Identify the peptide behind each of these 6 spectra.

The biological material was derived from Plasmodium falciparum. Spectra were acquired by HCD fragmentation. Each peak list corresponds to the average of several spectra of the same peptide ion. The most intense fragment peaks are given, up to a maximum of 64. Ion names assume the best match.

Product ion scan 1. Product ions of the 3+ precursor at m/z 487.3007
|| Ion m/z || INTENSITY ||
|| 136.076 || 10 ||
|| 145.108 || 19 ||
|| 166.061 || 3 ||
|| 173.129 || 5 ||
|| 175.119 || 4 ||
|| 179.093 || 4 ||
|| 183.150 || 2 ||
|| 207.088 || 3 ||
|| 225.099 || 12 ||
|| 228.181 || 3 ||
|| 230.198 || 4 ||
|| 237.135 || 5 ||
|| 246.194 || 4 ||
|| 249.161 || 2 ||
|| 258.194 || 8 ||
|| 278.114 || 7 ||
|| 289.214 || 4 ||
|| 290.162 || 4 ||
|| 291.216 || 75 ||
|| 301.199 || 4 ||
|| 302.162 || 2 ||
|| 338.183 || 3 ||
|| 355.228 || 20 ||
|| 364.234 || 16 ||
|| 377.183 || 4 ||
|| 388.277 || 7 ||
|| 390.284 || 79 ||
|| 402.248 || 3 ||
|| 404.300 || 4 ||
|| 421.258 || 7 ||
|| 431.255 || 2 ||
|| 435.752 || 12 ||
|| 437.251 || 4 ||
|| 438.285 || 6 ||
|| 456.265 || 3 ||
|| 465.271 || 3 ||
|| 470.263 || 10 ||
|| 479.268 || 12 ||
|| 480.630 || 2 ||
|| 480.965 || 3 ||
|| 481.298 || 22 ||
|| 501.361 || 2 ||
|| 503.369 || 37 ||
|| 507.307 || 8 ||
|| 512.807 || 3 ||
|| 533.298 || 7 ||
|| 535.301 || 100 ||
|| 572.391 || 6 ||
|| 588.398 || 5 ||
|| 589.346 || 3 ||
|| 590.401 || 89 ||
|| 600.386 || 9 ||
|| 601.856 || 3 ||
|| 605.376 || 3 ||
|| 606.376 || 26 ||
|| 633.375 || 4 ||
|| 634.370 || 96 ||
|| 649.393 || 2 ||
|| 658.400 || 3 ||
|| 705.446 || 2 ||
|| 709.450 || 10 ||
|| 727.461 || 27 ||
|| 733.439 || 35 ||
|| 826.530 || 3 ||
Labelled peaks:
m/z 136.076: imm(Y)
m/z 145.108: intact tag
m/z 207.088: HS-18 internal
m/z 225.099: HS internal
m/z 230.198: a1
m/z 237.135: VH internal
m/z 258.194: b1
m/z 278.114: YN internal
m/z 291.216: y1
m/z 338.183: HSI internal
m/z 355.228: y5-18(2+)
m/z 364.234: y5(2+)
m/z 377.183: YNV internal
m/z 390.284: y2
m/z 421.258: b2
m/z 435.752: b6(2+)
m/z 437.251: VHSI internal
m/z 470.263: b7-18(2+)
m/z 479.268: b7(2+)
m/z 481.298: precursor-18(3+)
m/z 503.369: y3
m/z 507.307: a3
m/z 535.301: b3
m/z 572.391: y4-18
m/z 590.401: y4
m/z 601.856: y9(2+)
m/z 606.376: a4
m/z 634.370: b4
m/z 705.446: a5
m/z 709.450: y5-18
m/z 727.461: y5
m/z 733.439: b5
m/z 826.530: y6
Shortlist:
1) (itraq4)-IYNVVHSIVK(itraq4), probability 0.99

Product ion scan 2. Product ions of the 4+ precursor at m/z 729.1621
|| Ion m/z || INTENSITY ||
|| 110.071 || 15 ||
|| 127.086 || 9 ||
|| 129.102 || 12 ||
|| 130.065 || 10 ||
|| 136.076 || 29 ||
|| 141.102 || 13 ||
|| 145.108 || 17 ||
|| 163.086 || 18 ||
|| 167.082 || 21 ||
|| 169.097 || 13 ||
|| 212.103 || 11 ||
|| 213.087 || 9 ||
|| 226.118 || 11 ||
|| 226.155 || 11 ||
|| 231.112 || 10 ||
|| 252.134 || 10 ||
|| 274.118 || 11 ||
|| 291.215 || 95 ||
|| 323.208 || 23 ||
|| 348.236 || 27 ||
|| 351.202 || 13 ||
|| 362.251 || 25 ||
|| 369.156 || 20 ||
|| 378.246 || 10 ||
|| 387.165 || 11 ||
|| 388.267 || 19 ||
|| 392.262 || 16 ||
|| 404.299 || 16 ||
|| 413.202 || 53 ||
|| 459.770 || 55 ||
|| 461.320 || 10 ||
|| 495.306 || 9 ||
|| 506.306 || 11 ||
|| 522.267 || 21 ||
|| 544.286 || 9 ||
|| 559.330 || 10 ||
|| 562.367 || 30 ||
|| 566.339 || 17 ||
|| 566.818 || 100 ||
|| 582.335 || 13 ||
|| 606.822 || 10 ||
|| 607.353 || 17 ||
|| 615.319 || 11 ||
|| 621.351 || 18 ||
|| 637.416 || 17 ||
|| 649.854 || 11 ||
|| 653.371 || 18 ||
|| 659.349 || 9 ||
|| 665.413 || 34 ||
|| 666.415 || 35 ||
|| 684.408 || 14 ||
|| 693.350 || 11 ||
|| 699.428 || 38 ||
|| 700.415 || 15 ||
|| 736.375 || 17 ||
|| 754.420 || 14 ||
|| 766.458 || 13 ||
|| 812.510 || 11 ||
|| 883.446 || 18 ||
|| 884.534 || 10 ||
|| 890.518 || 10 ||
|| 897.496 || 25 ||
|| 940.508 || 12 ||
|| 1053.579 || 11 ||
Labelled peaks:
m/z 110.071: imm(H)
m/z 145.108: intact tag
m/z 291.215: y1
m/z 362.251: y2
m/z 459.770: b5(2+)
m/z 562.367: y4
m/z 566.818: b7(2+)
m/z 649.854: b9-18(2+)
m/z 684.408: y12(2+)
m/z 699.428: y5
m/z 812.510: y6
m/z 940.508: y17-17(2+)
Shortlist:
1) (itraq4)-K(itraq4)LLC(cam)DVDPSVMGASLNLIHSIAK(itraq4), probability 0.90

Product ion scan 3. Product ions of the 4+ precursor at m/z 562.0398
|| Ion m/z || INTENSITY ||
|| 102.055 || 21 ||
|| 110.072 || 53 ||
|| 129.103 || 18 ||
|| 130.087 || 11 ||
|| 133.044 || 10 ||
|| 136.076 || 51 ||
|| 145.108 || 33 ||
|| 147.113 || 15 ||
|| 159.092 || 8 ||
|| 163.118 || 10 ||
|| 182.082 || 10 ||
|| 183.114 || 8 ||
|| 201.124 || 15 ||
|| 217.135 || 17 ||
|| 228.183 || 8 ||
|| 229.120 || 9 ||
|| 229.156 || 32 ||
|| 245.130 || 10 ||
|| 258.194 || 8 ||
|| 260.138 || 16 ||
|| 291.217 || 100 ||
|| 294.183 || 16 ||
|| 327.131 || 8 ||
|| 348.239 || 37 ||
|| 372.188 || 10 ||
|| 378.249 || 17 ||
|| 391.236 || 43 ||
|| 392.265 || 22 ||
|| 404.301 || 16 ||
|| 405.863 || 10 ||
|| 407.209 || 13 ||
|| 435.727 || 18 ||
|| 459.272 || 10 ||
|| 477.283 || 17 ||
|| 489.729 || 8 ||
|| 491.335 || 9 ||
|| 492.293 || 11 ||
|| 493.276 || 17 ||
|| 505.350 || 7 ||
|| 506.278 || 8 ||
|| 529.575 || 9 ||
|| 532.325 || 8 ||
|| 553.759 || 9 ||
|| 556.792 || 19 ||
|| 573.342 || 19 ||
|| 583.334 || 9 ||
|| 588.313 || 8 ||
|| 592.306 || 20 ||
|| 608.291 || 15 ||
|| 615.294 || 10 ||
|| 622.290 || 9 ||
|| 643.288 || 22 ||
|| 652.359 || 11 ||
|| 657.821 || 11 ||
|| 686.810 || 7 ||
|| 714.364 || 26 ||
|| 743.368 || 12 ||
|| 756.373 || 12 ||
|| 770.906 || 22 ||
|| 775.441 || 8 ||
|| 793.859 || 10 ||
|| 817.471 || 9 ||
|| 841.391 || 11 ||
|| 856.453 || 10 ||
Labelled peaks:
m/z 102.055: imm(E)
m/z 110.072: imm(H)
m/z 133.044: imm(C(cam))
m/z 145.108: intact tag
m/z 291.217: y1
m/z 348.239: y2
m/z 372.188: b5(2+)
m/z 459.272: y3-18
m/z 477.283: y3
m/z 583.334: b4
m/z 592.306: y4
m/z 743.368: b5
m/z 856.453: b6
Shortlist:
1) (itraq4)-HSTIC(cam)IILNDNDLDEGK(itraq4), probability 0.99

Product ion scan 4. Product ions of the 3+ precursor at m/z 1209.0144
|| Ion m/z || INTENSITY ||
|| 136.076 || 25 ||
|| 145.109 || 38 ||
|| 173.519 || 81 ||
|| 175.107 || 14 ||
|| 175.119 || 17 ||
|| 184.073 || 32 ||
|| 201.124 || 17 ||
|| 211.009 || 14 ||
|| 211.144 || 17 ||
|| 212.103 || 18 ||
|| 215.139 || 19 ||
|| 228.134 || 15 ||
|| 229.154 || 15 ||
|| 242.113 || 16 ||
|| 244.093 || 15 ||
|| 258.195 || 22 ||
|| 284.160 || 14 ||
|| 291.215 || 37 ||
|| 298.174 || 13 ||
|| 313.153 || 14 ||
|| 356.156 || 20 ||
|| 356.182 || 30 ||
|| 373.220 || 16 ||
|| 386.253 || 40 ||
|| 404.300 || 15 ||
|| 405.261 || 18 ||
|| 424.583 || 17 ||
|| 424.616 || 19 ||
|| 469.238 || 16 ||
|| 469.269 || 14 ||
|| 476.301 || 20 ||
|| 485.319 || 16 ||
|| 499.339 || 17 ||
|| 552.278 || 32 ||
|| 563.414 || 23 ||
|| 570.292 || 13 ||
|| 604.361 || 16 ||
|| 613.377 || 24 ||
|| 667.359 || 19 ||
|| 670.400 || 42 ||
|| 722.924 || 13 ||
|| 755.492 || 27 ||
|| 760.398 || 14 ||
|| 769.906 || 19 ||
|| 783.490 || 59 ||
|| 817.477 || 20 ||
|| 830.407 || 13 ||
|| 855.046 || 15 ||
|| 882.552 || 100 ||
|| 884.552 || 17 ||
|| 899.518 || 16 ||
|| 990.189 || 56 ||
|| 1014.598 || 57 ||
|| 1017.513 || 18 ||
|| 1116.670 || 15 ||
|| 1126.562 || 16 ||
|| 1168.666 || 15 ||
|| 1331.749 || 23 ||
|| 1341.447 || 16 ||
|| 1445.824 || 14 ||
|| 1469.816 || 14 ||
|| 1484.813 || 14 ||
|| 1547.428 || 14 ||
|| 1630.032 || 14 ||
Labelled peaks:
m/z 136.076: imm(Y)
m/z 145.109: intact tag
m/z 242.113: PGS internal
m/z 258.195: b1
m/z 291.215: y1
m/z 356.156: PGSN internal
m/z 386.253: b2
m/z 469.238: PGSNI internal
m/z 499.339: b3
m/z 563.414: y2
m/z 570.292: PGSNIT internal
m/z 613.377: b4
m/z 670.400: b5
m/z 722.924: y9(2+)
m/z 755.492: a6
m/z 783.490: b6
m/z 882.552: b7
m/z 1331.749: y8
m/z 1469.816: y24-17(2+)
Shortlist:
1) (itraq4)-LQLNGLVMPGSNITITEAALLSEYFLEK(itraq4)K(itraq4), probability 0.90

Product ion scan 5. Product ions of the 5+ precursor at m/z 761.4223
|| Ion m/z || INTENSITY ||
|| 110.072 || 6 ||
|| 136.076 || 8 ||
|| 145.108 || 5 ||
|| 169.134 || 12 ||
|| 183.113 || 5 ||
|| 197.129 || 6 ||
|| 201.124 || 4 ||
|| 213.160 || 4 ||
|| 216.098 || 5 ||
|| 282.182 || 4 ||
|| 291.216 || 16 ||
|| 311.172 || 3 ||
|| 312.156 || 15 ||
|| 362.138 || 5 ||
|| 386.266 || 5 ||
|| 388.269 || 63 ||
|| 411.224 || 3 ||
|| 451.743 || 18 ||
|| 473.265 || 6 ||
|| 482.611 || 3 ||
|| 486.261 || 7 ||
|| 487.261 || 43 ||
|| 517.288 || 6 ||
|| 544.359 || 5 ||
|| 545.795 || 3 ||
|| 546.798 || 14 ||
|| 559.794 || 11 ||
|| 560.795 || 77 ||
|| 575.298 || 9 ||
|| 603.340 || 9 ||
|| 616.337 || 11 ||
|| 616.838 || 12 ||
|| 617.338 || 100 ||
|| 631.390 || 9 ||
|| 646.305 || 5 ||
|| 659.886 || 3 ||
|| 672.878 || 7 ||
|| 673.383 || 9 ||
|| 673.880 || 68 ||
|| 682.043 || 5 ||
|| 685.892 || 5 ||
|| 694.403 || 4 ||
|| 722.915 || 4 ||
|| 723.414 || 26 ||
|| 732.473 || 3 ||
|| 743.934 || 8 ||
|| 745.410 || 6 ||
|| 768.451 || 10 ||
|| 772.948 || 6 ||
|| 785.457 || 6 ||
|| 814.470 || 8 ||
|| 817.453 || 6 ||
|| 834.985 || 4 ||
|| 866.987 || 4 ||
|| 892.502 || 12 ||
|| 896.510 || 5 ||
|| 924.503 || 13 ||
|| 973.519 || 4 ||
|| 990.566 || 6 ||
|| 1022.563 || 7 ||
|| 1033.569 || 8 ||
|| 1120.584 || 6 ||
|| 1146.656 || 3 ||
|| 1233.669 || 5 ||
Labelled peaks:
m/z 110.072: imm(H)
m/z 145.108: intact tag
m/z 169.134: PV-28 internal
m/z 183.113: VT-18 internal
m/z 197.129: PV internal
m/z 201.124: VT internal
m/z 213.160: IV internal
m/z 216.098: TN internal
m/z 291.216: y1
m/z 311.172: NPV internal
m/z 312.156: PVD internal
m/z 362.138: DVM(ox) internal
m/z 388.269: y2
m/z 411.224: PVDV internal
m/z 451.743: b5(2+)
m/z 487.261: b6(2+)
m/z 517.288: y8(2+)
m/z 544.359: y4
m/z 560.795: b7(2+)
m/z 617.338: b8(2+)
m/z 631.390: y5
m/z 673.880: b9(2+)
m/z 682.043: y17(3+)
m/z 685.892: y11-17(2+)
m/z 694.403: y11(2+)
m/z 723.414: b10(2+)
m/z 743.934: y12(2+)
m/z 768.451: y6
m/z 772.948: b11(2+)
m/z 785.457: y13-64(2+)
m/z 814.470: b12-18(2+)
m/z 817.453: y13(2+)
m/z 834.985: y14-64(2+)
m/z 866.987: y14(2+)
m/z 892.502: y15-64(2+)
m/z 896.510: y7
m/z 924.503: y15(2+)
m/z 973.519: b6
m/z 990.566: y17-64(2+)
m/z 1022.563: y17(2+)
m/z 1033.569: y8
m/z 1120.584: b7
m/z 1146.656: y9
m/z 1233.669: b8
Shortlist:
1) (itraq4)-K(itraq4)NC(cam)PNAFIIVVTNPVDVM(ox)VQLLHQHSGVPK(itraq4), probability 0.99

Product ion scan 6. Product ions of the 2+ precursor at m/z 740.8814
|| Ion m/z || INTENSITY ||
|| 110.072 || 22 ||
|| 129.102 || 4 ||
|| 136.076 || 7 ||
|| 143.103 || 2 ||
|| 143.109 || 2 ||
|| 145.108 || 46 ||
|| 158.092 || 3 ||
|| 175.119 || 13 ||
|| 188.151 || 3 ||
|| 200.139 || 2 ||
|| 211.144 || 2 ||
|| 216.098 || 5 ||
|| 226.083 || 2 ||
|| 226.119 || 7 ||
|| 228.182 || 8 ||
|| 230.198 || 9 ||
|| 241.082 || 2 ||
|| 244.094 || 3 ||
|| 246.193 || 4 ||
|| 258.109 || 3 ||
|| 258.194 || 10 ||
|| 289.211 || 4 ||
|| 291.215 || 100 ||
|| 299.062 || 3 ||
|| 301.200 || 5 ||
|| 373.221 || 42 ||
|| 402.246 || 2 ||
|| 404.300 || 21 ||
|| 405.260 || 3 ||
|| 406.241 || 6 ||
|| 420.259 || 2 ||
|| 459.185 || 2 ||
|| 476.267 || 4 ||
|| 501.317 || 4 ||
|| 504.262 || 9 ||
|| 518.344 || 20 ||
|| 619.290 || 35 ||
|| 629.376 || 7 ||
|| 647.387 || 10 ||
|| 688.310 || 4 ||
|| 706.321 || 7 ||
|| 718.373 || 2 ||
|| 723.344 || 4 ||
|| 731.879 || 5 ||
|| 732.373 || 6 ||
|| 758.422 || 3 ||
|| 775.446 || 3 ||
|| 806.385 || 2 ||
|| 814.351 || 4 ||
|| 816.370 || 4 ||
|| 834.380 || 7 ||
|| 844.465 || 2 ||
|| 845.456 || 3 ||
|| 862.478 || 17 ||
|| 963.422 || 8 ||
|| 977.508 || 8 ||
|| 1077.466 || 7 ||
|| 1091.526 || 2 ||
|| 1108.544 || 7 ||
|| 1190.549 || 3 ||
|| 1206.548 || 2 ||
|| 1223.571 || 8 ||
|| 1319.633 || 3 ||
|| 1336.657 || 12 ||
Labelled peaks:
m/z 145.108: intact tag
m/z 216.098: SQ internal
m/z 226.083: EN-18 internal
m/z 230.198: a1
m/z 244.094: EN internal
m/z 258.109: QE internal
m/z 258.194: b1
m/z 291.215: y1
m/z 373.221: b2
m/z 404.300: y2
m/z 459.185: SQEN internal
m/z 476.267: a3
m/z 501.317: y3-17
m/z 504.262: b3
m/z 518.344: y3
m/z 619.290: b4
m/z 629.376: y4-18
m/z 647.387: y4
m/z 688.310: b5-18
m/z 706.321: b5
m/z 731.879: precursor-18(2+)
m/z 732.373: precursor-17(2+)
m/z 758.422: y5-17
m/z 775.446: y5
m/z 806.385: a6
m/z 816.370: b6-18
m/z 834.380: b6
m/z 844.465: y6-18
m/z 845.456: y6-17
m/z 862.478: y6
m/z 963.422: b7
m/z 977.508: y7
m/z 1077.466: b8
m/z 1091.526: y8-17
m/z 1108.544: y8
m/z 1190.549: b9
m/z 1206.548: y9-17
m/z 1223.571: y9
Shortlist:
1) (itraq4)-LDMDSQENIK(itraq4), probability 0.99